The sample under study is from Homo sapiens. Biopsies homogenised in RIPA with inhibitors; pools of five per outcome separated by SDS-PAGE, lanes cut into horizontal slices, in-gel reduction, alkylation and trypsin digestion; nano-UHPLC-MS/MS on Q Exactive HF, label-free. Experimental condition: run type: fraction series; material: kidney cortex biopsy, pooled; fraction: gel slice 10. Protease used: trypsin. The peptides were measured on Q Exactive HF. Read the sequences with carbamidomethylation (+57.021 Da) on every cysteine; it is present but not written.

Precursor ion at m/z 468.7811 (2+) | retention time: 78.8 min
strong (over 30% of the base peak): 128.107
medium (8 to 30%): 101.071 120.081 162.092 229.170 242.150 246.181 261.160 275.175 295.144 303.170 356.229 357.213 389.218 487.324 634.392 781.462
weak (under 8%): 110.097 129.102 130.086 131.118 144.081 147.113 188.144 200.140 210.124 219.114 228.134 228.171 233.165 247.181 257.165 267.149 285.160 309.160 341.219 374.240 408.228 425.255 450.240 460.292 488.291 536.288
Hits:
* [Acetyl]-LFFLQVK [0.85]
PTMs: acetylation on the N-terminus
Formula: C48H73N9O10
Intensity explained: 88%
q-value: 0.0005
Neutral mass: 935.548 Da
Peak labels: 128.107 -> a1; 275.175 -> a2; 634.392 -> y5; 120.081 -> imm. F; 389.218 -> internal FLQ; 487.324 -> y4; 357.213 -> y3-NH3; 246.181 -> y2; 781.462 -> y6; 101.071 -> imm. Q; 295.144 -> internal FF; 242.150 -> internal LQ; 303.170 -> b2; 261.160 -> internal FL; 356.229 -> y3-H2O; 374.240 -> y3; 147.113 -> y1; 233.165 -> internal FL-CO; 267.149 -> internal FF-CO; 129.102 -> y1-H2O; 130.086 -> y1-NH3; 408.228 -> internal FFL; 536.288 -> internal FFLQ; 450.240 -> b3; 200.140 -> internal QV-CO; 228.134 -> internal QV; 341.219 -> internal LQV; 285.160 -> b2-H2O; 228.171 -> y2-H2O